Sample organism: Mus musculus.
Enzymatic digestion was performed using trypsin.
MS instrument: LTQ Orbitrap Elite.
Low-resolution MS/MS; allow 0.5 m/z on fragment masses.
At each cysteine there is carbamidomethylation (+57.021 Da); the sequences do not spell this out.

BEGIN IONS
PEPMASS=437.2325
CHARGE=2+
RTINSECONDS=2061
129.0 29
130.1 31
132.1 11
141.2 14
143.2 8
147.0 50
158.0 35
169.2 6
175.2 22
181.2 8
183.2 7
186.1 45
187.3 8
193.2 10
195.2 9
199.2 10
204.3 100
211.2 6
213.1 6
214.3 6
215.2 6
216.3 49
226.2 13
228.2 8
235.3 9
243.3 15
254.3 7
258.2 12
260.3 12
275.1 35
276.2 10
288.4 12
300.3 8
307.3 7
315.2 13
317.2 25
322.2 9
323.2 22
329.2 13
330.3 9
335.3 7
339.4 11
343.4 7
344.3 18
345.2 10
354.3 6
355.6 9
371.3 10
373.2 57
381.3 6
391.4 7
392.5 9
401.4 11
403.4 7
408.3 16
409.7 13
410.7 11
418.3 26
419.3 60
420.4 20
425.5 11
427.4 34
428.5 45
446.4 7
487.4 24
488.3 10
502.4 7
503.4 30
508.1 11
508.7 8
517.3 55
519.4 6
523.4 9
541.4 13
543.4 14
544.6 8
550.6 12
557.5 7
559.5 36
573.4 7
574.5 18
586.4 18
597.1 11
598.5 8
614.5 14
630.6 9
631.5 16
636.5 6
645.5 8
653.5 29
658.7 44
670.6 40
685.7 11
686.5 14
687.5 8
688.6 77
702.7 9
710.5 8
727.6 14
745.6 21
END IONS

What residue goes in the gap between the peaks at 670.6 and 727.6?
That is a gap of 57.0, so it matches glycine (G) (residue mass 57.0).

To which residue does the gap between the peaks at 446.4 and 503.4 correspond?
Difference 57.0, in line with glycine (G) (residue mass 57.0).

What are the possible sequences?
{"KGGQGGQGGK": 0.99}

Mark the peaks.
169.2 b2-NH3+, 204.3 y2+, 226.2 b3-NH3+, 343.4 a4+, 354.3 b4-NH3+, 371.3 b4+, 373.2 y9++, 446.4 y5+, 503.4 y6+, 631.5 y7+, 653.5 b8-NH3+, 670.6 b8+, 688.6 y8+, 710.5 b9-NH3+, 727.6 b9+, 745.6 y9+